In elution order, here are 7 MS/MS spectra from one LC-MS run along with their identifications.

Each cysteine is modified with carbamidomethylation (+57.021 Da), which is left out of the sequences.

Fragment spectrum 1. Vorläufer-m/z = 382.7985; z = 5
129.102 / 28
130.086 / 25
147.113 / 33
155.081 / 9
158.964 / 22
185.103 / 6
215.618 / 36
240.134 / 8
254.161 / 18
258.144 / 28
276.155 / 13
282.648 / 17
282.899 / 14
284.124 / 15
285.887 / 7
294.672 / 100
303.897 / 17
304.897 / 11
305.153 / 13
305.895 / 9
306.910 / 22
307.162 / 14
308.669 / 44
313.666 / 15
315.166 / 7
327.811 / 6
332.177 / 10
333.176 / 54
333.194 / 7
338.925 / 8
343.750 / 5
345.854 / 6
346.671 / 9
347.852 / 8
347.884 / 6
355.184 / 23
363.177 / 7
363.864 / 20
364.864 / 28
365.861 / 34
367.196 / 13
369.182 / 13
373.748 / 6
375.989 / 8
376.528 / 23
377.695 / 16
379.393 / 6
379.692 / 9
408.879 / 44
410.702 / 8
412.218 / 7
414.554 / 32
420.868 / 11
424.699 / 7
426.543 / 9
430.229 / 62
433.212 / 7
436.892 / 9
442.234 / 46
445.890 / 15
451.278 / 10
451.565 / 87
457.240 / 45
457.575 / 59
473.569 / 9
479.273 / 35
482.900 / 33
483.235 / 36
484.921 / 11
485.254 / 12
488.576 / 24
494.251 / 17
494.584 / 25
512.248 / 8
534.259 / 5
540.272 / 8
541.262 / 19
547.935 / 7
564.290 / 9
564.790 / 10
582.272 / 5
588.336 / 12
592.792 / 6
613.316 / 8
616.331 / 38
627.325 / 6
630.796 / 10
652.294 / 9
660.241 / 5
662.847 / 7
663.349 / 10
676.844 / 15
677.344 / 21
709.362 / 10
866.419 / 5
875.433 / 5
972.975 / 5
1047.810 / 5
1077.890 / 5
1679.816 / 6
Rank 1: PRPQHPEREPQQPGEK
Match probability: 99%
Modifications: none; Elemental formula: C81H128N28O26; Share of listed intensity explained: 43%; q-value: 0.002; Order not fixed by the main ion series: P1-R2, P3-Q4, P6-E9
Fragment annotation: y1-H2O+ = 129.102, y1-NH3+ = 130.086, y1+ = 147.113, y4++ = 215.618, b2+ = 254.161, y2-H2O+ = 258.144, y2+ = 276.155, int. PGE = 284.124, b5++ = 308.669, y3-H2O+ = 315.166, y3+ = 333.176, int. PQH = 363.177, b9+++ = 376.528, parent-NH3^5 = 379.393, b10+++ = 408.879, y4-H2O+ = 412.218, y4+ = 430.229, a4+ = 451.278, b11+++ = 451.565, b4+ = 479.273, b12+++ = 494.251, b12+++ isotope = 494.584, int. PERE = 512.248, y5-H2O+ = 540.272, y5-NH3+ = 541.262, b9++ = 564.290, b9++ isotope = 564.790, a5+ = 588.336, b5+ = 616.331, b11++ = 676.844, b11++ isotope = 677.344

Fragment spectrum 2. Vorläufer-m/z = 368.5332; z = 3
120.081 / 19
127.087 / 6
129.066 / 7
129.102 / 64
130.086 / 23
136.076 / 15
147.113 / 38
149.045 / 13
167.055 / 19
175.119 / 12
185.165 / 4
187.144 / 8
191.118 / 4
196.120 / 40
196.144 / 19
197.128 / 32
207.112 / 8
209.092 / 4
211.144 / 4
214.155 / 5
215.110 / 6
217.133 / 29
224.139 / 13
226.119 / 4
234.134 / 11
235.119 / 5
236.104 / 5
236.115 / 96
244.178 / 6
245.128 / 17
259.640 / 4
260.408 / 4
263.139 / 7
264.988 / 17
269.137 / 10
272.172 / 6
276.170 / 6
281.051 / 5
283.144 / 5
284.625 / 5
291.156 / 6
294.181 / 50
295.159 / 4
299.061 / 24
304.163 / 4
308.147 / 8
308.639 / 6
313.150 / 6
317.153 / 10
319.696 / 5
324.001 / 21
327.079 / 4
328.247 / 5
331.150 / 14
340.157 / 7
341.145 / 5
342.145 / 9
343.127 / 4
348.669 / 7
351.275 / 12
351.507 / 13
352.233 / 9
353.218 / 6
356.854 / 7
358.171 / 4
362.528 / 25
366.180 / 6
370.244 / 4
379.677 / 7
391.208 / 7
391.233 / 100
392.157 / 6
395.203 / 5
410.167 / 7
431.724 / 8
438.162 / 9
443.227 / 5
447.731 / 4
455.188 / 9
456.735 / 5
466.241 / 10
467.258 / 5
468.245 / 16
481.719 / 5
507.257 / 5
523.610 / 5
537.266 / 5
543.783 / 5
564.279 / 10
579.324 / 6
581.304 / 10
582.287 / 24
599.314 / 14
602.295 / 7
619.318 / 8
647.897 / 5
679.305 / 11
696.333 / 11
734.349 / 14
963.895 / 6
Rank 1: QIKN[Deamidated]NNPFK
Match probability: 98%
Modifications: deamidation on N4; Elemental formula: C49H78N14O15; Share of listed intensity explained: 44%; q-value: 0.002; Order not fixed by the main ion series: Q1-I2
Fragment annotation: F immonium = 120.081, y1-H2O+ = 129.102, y1-NH3+ = 130.086, y1+ = 147.113, y3++ = 196.120, a2+ = 214.155, b2-H2O+ = 224.139, b4-H2O++ = 234.134, y2-H2O+ = 276.170, b5-H2O++ = 291.156, y2+ = 294.181, b6-NH3++ = 348.669, b3-H2O+ = 352.233, b3-NH3+ = 353.218, int. KN[Deamidated]N = 358.171, parent-H2O+++ = 362.528, b3+ = 370.244, y3+ = 391.233, y7++ = 431.724, b4-H2O+ = 467.258, b4-NH3+ = 468.245, b5-H2O+ = 581.304, b5-NH3+ = 582.287, b5+ = 599.314, y5-NH3+ = 602.295, y5+ = 619.318, b6-NH3+ = 696.333, y6+ = 734.349

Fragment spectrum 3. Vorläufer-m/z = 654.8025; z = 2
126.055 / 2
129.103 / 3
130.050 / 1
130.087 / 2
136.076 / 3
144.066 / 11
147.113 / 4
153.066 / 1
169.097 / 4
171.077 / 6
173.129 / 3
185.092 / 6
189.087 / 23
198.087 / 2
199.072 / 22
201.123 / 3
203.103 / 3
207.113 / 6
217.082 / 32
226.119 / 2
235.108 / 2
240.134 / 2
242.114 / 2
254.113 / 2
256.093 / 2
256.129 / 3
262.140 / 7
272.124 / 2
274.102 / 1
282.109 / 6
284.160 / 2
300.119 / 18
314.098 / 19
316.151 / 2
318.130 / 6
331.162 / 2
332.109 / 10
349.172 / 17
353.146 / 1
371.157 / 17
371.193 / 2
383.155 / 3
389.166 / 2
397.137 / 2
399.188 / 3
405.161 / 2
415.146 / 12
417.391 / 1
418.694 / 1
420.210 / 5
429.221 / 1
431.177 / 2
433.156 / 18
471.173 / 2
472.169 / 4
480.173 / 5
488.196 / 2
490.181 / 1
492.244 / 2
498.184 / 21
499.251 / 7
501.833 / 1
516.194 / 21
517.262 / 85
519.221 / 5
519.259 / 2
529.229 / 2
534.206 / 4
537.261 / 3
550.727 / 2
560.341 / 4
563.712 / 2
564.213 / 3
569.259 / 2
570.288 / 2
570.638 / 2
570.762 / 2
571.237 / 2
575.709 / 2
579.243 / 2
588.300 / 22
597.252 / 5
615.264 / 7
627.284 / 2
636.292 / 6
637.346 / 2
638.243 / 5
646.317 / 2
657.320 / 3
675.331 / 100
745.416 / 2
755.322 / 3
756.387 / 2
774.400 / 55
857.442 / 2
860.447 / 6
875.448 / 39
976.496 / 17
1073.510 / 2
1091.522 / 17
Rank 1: DTDTTVSAPASDK at M+1
Match probability: 99%
Modifications: none; Elemental formula: C52H86N14O25; Share of listed intensity explained: 78%; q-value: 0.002; Order not fixed by the main ion series: D1-T2
Fragment annotation: y1-H2O+ = 129.103, y1-NH3+ = 130.087, y1+ = 147.113, int. AP = 169.097, int. TV-CO = 173.129, int. TT-H2O = 185.092, a2+ = 189.087, b2-H2O+ = 199.072, int. TV = 201.123, int. TT = 203.103, b2+ = 217.082, int. APA = 240.134, int. ASD-H2O = 256.093, int. SAP = 256.129, y2+ = 262.140, int. ASD = 274.102, int. TDT-H2O = 300.119, b3-H2O+ = 314.098, int. TDT = 318.130, y3-H2O+ = 331.162, b3+ = 332.109, y3+ = 349.172, int. PASD = 371.157, a4+ = 405.161, b4-H2O+ = 415.146, y4+ = 420.210, y9-H2O++ = 429.221, b4+ = 433.156, y5-H2O+ = 499.251, b5-H2O+ = 516.194, y5+ = 517.262, b5+ = 534.206, y11-H2O++ = 537.261, y6-H2O+ = 570.288, y6+ = 588.300, b6-H2O+ = 615.264, y7-H2O+ = 657.320, y7+ = 675.331, y8-H2O+ = 756.387, y8+ = 774.400, y9-H2O+ = 857.442, y9+ = 875.448, y10+ = 976.496, y11-H2O+ = 1073.510, y11+ = 1091.522

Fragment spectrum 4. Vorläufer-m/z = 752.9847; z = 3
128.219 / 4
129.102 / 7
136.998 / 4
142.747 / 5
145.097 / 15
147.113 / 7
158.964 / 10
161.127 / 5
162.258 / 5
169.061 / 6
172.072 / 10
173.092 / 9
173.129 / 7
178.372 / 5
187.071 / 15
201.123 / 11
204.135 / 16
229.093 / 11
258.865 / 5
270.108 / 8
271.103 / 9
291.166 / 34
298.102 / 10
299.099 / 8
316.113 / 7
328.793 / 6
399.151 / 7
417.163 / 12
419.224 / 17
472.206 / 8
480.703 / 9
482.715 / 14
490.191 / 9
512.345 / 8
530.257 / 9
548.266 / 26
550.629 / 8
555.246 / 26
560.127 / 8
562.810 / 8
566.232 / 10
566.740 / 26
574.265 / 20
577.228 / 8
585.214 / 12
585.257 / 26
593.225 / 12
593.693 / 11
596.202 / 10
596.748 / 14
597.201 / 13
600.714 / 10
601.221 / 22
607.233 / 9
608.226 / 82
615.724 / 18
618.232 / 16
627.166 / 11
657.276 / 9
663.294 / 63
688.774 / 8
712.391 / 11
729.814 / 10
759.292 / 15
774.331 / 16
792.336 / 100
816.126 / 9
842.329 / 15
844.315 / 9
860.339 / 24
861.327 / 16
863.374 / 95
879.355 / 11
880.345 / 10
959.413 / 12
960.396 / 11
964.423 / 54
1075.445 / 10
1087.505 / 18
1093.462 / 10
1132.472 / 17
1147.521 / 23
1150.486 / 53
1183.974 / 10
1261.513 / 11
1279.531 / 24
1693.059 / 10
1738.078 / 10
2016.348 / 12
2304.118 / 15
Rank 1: GNGSSSDTATVEGETAEDEQSGK at M+1
Match probability: 99%
Modifications: none; Elemental formula: C86H138N26O45; Share of listed intensity explained: 56%; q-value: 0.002; Order not fixed by the main ion series: G1-N2, D7-V11
Fragment annotation: y1-H2O+ = 129.102, int. TA-CO = 145.097, y1+ = 147.113, int. EG-H2O = 169.061, b2+ = 172.072, int. TA = 173.092, int. TV-CO = 173.129, int. EG = 187.071, int. TV = 201.123, y2+ = 204.135, b3+ = 229.093, y3+ = 291.166, int. EGE-H2O = 298.102, b4-NH3+ = 299.099, int. EGE = 316.113, int. EGET = 417.163, y4+ = 419.224, y9++ = 482.715, b6+ = 490.191, y5-H2O+ = 530.257, y5+ = 548.266, y11-H2O++ = 566.740, y6+ = 663.294, b9-H2O+ = 759.292, y7-H2O+ = 774.331, y7+ = 792.336, b10-H2O+ = 860.339, b10-NH3+ = 861.327, y8+ = 863.374, b11-H2O+ = 959.413, b11-NH3+ = 960.396, y9+ = 964.423, y10-H2O+ = 1075.445, y10+ = 1093.462, y11-H2O+ = 1132.472, y11+ = 1150.486, y12-H2O+ = 1261.513, y12+ = 1279.531

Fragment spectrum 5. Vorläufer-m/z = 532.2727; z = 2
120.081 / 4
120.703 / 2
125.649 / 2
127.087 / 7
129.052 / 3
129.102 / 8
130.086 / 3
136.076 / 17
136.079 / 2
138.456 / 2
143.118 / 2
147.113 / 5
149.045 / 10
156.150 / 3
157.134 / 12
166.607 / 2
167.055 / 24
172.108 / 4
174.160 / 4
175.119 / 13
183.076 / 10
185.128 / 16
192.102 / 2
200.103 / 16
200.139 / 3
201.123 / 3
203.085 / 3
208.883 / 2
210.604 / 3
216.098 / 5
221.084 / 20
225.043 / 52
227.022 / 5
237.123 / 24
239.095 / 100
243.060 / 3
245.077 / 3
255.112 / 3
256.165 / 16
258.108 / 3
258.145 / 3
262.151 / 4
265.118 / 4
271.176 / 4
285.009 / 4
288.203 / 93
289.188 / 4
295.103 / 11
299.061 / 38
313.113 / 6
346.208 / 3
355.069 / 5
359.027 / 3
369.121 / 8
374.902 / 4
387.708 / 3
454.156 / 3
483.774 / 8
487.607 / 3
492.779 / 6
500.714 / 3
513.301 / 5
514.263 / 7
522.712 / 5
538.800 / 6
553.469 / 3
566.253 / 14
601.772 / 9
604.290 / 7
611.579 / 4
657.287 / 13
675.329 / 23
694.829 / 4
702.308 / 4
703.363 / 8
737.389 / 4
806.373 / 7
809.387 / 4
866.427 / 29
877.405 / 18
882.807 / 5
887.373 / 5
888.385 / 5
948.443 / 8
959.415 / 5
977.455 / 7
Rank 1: LAAMAADEAAK at M+2
Match probability: 90%
Modifications: none; Elemental formula: C44H76N12O16S; Share of listed intensity explained: 16%; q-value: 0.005; Order not fixed by the main ion series: A6-E8
Fragment annotation: y1-H2O+ = 129.102, y1-NH3+ = 130.086, y1+ = 147.113, a2+ = 157.134, b2+ = 185.128, y2-H2O+ = 200.139, y2-NH3+ = 201.123, b3+ = 256.165, y3-H2O+ = 271.176, y3+ = 289.188, y6+ = 604.290, y7+ = 675.329, y8+ = 806.373, y9+ = 877.405, y10+ = 948.443

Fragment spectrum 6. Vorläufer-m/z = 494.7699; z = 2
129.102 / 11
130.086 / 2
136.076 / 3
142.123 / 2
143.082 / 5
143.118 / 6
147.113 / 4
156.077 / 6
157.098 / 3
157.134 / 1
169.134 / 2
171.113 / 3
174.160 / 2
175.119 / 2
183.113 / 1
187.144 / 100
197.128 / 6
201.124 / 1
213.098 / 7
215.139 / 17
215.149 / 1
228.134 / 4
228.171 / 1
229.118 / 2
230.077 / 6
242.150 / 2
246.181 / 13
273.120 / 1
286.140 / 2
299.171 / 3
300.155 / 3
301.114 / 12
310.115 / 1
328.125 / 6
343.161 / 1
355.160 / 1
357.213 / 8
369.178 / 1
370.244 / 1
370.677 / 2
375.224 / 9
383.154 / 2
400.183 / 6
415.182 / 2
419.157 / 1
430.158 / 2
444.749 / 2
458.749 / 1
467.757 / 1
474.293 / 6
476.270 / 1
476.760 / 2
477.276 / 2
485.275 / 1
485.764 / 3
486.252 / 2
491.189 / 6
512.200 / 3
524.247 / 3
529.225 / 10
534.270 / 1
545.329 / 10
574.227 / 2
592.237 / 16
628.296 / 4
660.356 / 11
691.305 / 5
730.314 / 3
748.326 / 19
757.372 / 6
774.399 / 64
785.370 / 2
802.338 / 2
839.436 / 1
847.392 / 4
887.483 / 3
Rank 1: TLNN[Deamidated]AVEVK
Match probability: 98%
Modifications: deamidation on N4; Elemental formula: C42H73N11O16; Share of listed intensity explained: 68%; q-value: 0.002; Order not fixed by the main ion series: none
Fragment annotation: y1-H2O+ = 129.102, y1-NH3+ = 130.086, int. AV-CO = 143.118, y1+ = 147.113, int. AV = 171.113, a2+ = 187.144, b2-H2O+ = 197.128, int. VE-CO = 201.124, b2+ = 215.139, int. LN = 228.134, y2-H2O+ = 228.171, int. VE = 229.118, int. NN[Deamidated] = 230.077, y2+ = 246.181, int. N[Deamidated]AV = 286.140, int. AVE = 300.155, int. NN[Deamidated]A = 301.114, int. LNN[Deamidated] = 343.161, y3-H2O+ = 357.213, y3+ = 375.224, int. NN[Deamidated]AV = 400.183, int. N[Deamidated]AVE = 415.182, y4+ = 474.293, parent-H2O++ = 485.764, parent-NH3++ = 486.252, y5+ = 545.329, y6+ = 660.356, y7-NH3+ = 757.372, y7+ = 774.399, y8+ = 887.483

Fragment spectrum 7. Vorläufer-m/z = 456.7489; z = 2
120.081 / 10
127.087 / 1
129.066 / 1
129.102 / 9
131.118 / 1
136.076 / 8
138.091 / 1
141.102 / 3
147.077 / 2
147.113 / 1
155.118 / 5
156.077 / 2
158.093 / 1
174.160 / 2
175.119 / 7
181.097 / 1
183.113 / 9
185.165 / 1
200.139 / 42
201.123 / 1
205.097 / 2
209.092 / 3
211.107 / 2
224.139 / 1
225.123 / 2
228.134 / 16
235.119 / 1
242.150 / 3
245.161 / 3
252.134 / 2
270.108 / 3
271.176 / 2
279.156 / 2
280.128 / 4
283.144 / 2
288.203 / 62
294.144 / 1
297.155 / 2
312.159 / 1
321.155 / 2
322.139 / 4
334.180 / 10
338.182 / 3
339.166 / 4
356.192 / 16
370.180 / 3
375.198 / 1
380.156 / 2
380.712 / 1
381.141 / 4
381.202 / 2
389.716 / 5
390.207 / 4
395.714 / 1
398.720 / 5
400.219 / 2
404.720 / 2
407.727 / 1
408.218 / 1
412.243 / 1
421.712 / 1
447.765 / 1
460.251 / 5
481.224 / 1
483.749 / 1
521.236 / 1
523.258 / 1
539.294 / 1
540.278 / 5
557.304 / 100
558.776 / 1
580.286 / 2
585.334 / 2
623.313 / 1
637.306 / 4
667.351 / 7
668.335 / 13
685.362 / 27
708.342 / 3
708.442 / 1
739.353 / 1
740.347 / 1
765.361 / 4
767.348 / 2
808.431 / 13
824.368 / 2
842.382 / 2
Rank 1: NLQPGDLR
Match probability: 99%
Modifications: none; Elemental formula: C38H65N13O13; Share of listed intensity explained: 66%; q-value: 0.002; Order not fixed by the main ion series: N1-L2, G5-D6
Fragment annotation: y1-NH3+ = 158.093, y1+ = 175.119, a2+ = 200.139, b2-NH3+ = 211.107, b2+ = 228.134, int. LQ = 242.150, int. PGD = 270.108, y2-NH3+ = 271.176, y5++ = 279.156, y2+ = 288.203, y6-H2O++ = 334.180, b3-H2O+ = 338.182, b3-NH3+ = 339.166, b3+ = 356.192, y4+ = 460.251, y5-H2O+ = 539.294, y5-NH3+ = 540.278, y5+ = 557.304, y6-H2O+ = 667.351, y6-NH3+ = 668.335, y6+ = 685.362

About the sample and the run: Enzyme used for proteolysis: trypsin. The peptides were measured on Q Exactive HF.